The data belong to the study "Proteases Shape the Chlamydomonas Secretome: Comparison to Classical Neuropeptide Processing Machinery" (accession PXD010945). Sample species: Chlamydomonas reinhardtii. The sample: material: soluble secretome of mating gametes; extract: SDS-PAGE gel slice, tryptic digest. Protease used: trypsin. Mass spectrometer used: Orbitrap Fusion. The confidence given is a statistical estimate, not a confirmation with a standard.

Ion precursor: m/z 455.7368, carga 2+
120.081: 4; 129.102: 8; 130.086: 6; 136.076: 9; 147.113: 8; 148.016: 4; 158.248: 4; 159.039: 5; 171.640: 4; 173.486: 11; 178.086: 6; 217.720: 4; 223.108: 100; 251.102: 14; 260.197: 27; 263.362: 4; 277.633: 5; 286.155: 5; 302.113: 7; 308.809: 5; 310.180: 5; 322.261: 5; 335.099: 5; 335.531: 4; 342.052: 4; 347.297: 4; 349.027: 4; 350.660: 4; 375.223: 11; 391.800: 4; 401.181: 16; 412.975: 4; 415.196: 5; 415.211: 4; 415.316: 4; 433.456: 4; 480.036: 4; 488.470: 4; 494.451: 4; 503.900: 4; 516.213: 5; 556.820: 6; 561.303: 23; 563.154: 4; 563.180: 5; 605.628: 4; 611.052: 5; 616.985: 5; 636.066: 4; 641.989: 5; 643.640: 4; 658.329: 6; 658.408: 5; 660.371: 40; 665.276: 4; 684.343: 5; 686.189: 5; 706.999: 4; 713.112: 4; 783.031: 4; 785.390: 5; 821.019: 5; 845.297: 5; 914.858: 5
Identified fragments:
- 147.11: y1
- 260.20: y2
- 375.22: y3
- 561.30: y4
- 660.37: y5
- 251.10: b2
- 129.10: y1-H2O
- 130.09: y1-NH3
- 223.11: a2
- 286.16: int. VW
- 302.11: int. WD
- 401.18: int. VWD
- 415.20: int. WDL
- 136.08: imm(Y)
Ranked matches: {"SYVWDLK": 0.99}
Mods: none; Monoisotopic mass: 909.4596 Da; Error: -0.6 ppm; Explained intensity: 55%; Bond coverage: 5 of 6; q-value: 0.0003; Precursor neutral mass: 909.459 Da